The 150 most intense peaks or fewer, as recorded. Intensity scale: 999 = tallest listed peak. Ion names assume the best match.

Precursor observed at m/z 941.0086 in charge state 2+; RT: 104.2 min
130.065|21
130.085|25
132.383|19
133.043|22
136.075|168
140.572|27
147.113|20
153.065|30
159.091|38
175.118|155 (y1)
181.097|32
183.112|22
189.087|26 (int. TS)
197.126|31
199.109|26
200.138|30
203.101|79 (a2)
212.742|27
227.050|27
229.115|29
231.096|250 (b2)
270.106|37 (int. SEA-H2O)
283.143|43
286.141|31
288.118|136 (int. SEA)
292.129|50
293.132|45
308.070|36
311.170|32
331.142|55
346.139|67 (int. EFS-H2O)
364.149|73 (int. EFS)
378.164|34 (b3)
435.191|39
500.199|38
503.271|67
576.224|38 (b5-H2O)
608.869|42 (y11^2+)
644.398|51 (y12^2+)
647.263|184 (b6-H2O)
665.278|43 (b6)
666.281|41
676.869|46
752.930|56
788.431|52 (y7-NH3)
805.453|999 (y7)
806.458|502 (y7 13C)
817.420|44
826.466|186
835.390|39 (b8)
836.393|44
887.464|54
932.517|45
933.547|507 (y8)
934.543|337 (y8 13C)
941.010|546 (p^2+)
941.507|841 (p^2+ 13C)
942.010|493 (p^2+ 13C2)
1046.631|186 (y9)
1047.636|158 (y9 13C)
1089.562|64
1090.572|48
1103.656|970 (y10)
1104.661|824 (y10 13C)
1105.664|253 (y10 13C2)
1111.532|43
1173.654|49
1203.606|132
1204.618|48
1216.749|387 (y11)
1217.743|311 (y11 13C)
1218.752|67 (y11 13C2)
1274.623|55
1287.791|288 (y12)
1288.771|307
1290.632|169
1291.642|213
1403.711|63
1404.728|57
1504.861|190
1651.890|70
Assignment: TEFSEALGLKPTSVFVR (very strong)
Formula: C86H137N21O26
Calculated mass: 1880.0044 Da
Precursor mass error: -0.9 ppm
Share of listed intensity explained: 75%
Bonds covered: 9 of 16
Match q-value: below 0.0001
Protein match: NAD(P)H oxidase (H2O2-forming) (MEDL_7909, A0A8S3QDP3)
Position in protein: 858-874
Protein's organism: Mytilus edulis
Residues the ladder does not order: T1-E2, S4-E5, P11-V16

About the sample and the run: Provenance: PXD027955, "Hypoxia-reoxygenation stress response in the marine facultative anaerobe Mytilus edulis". The sample originates from Mytilus edulis. Sample conditions: material: digestive gland mitochondria; extract: phosphoprotein enrichment; treatment: normoxic control. Proteins were proteolysed with trypsin. The experiment used Q Exactive as its mass spectrometer.